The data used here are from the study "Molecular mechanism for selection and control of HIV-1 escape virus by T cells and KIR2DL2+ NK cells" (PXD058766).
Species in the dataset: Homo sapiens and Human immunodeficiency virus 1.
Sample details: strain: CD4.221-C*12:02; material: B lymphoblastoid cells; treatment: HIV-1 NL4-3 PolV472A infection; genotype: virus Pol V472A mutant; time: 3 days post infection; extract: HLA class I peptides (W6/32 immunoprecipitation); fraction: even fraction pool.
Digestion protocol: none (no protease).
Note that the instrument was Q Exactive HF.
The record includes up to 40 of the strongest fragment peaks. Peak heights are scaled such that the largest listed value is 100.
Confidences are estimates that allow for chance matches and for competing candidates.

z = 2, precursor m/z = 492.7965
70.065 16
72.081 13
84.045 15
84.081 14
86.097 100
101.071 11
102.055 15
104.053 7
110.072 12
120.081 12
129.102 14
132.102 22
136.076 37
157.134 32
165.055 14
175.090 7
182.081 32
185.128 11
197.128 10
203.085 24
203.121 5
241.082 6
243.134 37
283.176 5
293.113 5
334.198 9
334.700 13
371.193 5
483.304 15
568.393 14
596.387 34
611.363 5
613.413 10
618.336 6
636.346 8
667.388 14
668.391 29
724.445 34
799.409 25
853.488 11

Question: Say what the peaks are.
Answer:
m/z 84.05: E-H2O immonium
m/z 86.10: L/I immonium
m/z 101.07: Q immonium
m/z 102.06: E immonium
m/z 132.10: y1
m/z 157.13: a2
m/z 185.13: b2
m/z 243.13: y2-H2O
m/z 371.19: y3-H2O
m/z 483.30: b5
m/z 568.39: a6
m/z 596.39: b6
m/z 724.45: b7
m/z 853.49: b8

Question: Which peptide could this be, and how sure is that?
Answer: {"LARAALQEL": 0.85, "VNRLLQEL": 0.10}
Another sequence also explains some of the peaks.

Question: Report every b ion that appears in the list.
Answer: b2, b5, b6, b7 and b8.

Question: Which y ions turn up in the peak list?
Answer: y1.